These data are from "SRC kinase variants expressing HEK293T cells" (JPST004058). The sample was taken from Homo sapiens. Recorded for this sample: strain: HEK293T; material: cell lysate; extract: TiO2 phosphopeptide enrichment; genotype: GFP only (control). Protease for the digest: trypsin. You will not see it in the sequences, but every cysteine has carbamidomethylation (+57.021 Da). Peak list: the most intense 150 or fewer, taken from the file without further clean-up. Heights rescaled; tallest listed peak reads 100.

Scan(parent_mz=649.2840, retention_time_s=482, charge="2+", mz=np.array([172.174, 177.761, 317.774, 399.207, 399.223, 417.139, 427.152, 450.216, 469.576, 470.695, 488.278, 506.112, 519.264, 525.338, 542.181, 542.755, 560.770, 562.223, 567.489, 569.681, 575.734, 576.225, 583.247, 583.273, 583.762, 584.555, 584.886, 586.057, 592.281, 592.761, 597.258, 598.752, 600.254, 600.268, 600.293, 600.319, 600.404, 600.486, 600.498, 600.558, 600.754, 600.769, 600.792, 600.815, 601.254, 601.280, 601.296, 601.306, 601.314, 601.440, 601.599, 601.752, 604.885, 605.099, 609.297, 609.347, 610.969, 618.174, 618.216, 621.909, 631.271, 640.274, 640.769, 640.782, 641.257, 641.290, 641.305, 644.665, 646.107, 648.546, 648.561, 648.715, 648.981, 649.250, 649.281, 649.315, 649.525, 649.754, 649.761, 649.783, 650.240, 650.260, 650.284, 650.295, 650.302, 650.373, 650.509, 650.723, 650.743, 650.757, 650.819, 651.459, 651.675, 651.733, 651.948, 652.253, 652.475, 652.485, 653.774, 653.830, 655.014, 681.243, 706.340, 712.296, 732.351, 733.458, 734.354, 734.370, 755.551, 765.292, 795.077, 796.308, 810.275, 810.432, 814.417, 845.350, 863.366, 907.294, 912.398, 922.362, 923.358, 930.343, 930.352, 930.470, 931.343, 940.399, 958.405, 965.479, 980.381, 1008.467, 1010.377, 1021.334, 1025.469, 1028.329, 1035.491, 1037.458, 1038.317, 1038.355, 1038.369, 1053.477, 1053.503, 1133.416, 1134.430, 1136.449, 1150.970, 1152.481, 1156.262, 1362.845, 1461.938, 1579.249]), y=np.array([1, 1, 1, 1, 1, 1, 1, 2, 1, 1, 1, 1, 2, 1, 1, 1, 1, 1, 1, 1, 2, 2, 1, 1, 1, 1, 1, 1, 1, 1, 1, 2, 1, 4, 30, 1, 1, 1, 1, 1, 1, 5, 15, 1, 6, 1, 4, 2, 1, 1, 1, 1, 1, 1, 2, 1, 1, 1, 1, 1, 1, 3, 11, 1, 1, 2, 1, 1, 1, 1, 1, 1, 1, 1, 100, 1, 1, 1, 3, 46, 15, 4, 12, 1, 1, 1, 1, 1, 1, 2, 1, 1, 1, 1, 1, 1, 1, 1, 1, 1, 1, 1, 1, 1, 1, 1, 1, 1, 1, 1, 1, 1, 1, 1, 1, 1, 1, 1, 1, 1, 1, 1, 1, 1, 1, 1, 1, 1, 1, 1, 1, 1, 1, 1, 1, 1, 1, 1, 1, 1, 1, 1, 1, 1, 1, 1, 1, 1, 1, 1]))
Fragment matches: 399.207: b3 | 470.695: b8-H3PO4²⁺ | 488.278: y4 | 576.225: b9²⁺ | 583.247: b5-H3PO4 | 600.293: precursor-H3PO4²⁺ | 640.274: precursor-H2O²⁺ | 640.769: precursor-NH3²⁺ | 649.281: precursor²⁺ | 681.243: b5 | 712.296: b6-H3PO4 | 732.351: y6 | 810.275: b6 | 907.294: b7-NH3 | 940.399: b8-H3PO4 | 1010.377: y8-NH3 | 1021.334: b8-NH3 | 1038.369: b8 | 1053.477: b9-H3PO4 | 1133.416: b9-H2O
Likeliest peptide: NRQS(+79.97)DENNLK (confidence 0.98)
PTMs: phosphorylation on S4; Formula: C47H81N18O23P; Calculated monoisotopic mass: 1296.5460 Da; Precursor error: +5.8 ppm; Matched intensity: 44%; Backbone bonds with an ion: 6 of 9; Source protein: Protein ILRUN (ILRUN, Q9H6K1); Protein positions: 219-228; Protein's organism: Homo sapiens; Measured neutral mass: 1296.553 Da